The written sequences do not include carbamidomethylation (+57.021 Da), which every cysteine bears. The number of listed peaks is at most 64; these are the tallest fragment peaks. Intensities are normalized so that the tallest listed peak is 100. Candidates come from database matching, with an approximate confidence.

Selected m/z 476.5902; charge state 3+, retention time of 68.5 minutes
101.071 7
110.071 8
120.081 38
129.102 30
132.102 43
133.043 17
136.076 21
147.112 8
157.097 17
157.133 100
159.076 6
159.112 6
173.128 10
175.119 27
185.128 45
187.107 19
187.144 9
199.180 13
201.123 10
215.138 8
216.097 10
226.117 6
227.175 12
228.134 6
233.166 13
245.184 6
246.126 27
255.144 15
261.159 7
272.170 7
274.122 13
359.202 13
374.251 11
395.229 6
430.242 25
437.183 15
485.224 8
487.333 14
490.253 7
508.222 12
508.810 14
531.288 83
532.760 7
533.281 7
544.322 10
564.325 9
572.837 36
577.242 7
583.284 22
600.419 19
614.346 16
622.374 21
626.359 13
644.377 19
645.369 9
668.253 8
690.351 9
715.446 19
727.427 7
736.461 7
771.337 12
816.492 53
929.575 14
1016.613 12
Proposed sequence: ADKDGFHPTITLL
Estimated probability: 90%
Molecular formula: C65H102N16O20 | Monoisotopic mass: 1426.7456 Da | Matched intensity: 15% | Protein match: Uncharacterized protein (100119077, A0A7M6UGK5) | Residues: 93-105 | Organism: Nasonia vitripennis | Observed mass: 1426.749 Da | Order not fixed by the main ion series: A1-H7, P8-T9, I10-T11
Ion assignments: 110.071 (H immonium); 120.081 (F immonium); 132.102 (y1); 159.076 (a2); 227.175 (y2-H2O); 245.184 (y2); 485.224 (b9²⁺); 532.760 (b10-H2O²⁺); 583.284 (b11-H2O²⁺); 771.337 (b7)
Likely interfering peptide: CLYACLLTASPR (3+, m/z 475.57): 175.119 (y1); 272.170 (y2); 274.122 (b2); 359.202 (y3); 430.242 (y4); 437.183 (b3); 508.222 (b4); 531.288 (y5); 644.377 (y6); 668.253 (b5)

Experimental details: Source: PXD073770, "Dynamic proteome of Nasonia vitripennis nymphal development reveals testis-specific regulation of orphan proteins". The analysed material came from Nasonia vitripennis. Proteolysis was carried out with trypsin. Instrument used: Q Exactive HF.